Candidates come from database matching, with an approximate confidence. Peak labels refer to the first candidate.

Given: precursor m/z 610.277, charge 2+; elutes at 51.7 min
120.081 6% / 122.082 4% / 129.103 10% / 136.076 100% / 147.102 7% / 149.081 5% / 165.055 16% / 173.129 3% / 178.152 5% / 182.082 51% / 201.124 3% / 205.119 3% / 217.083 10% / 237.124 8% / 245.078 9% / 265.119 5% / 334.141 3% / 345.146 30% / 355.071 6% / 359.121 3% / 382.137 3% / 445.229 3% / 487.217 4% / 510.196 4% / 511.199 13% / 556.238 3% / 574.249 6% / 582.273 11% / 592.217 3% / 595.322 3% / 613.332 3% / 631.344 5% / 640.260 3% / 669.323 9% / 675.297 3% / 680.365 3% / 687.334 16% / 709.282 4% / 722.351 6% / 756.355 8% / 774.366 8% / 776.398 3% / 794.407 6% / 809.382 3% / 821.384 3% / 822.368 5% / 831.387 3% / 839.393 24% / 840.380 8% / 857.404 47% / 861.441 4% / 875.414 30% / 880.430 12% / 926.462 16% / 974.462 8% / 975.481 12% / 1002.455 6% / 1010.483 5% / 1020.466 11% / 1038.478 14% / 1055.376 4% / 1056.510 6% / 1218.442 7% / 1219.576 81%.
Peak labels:
mz,ion
136.076,imm(Y)
173.129,int. SL-28
182.082,y1
201.124,int. SL
217.083,a2
237.124,int. TY-28
245.078,b2
265.119,int. TY
345.146,y2
359.121,b3
487.217,b4
556.238,b5-18
574.249,b5
669.323,b6-18
687.334,b6
756.355,b7-18
774.366,b7
857.404,b8-18
861.441,y7
875.414,b8
975.481,y8
1010.483,a9
1020.466,b9-18
1038.478,b9
Peptide: DENKSLSTYY [firm, 99%]
Mods: none | Elemental formula: C53H78N12O21 | Cleavages seen: 8 of 9 | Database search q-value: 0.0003

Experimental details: The sample analysed here came from Homo sapiens. Sample preparation did not include digestion with a protease. Data were collected on Orbitrap Fusion Lumos.